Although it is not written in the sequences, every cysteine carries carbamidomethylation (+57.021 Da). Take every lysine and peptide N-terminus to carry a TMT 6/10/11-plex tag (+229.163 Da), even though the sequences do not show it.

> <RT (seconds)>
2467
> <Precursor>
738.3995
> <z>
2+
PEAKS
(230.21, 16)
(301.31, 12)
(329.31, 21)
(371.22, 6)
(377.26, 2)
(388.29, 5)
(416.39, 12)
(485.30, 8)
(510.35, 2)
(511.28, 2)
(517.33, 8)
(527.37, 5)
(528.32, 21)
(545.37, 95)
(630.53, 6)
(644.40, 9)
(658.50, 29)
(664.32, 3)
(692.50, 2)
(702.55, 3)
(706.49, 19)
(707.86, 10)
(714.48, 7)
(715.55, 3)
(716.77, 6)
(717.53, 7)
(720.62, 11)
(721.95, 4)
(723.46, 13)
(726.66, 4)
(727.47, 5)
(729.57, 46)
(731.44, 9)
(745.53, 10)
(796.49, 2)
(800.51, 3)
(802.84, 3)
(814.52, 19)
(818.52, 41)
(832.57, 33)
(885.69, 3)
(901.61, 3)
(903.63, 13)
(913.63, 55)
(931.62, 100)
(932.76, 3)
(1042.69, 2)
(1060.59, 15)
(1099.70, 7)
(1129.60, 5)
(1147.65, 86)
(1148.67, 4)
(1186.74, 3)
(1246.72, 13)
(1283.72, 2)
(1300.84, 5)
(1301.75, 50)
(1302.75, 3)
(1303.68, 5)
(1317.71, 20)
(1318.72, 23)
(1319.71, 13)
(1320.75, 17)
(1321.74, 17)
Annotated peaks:
377.26: y3 +SDR
644.40: y6 +VPA
731.44: y7 +S
818.52: y8 +S
931.62: y9 +I
1060.59: y10 +E
1147.65: y11 +S
329.31: b1 +V
416.39: b2 +S
658.50: b4 +EI
745.53: b5 +S
832.57: b6 +S
1099.70: b9 +VPA
1186.74: b10 +S
1301.75: b11 +D
528.32: y5-NH3
714.48: y7-NH3
800.51: y8-H2O
1042.69: y10-H2O
1129.60: y11-H2O
727.47: b5-H2O
814.52: b6-H2O
913.63: b7-H2O
1283.72: b11-H2O
301.31: a1
388.29: a2
517.33: a3
630.53: a4
717.53: a5
903.63: a7
545.37: y5 or b3
729.57: p-H2O(2+)
715.55: y7-NH3 M+1
932.76: y9 M+1
1148.67: y11 M+1
1302.75: b11 M+1
Putative peptide: VSEISSVPASDR 0.99
Modifications: only the fixed ones | Elemental formula: C59[13C]4H107N16[15N]O23 | Calculated mass: 1474.7830 Da | Explained intensity: 76% | Bonds covered: 9 of 11 | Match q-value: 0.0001 | Source protein: Sacsin (SACS, Q9NZJ4) | Residues: 2710-2721 | Taxon: Homo sapiens | Order taken from the database: V7-A9

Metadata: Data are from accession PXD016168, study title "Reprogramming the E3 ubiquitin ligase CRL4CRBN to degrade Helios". Origin (species): Homo sapiens. Experimental condition: run type: fraction series; strain: Jurkat; material: cells; health: T-cell acute lymphoblastic leukemia cell line; time: 4 hours; tmt channels: vehicle (DMSO) x3, ALV1 1 µM, ALV2 1 µM; fraction: 17. The proteins had been digested by trypsin. Instrument: Orbitrap Fusion Lumos (fragmentation by CID). Fragment m/z values are accurate only to about 0.5.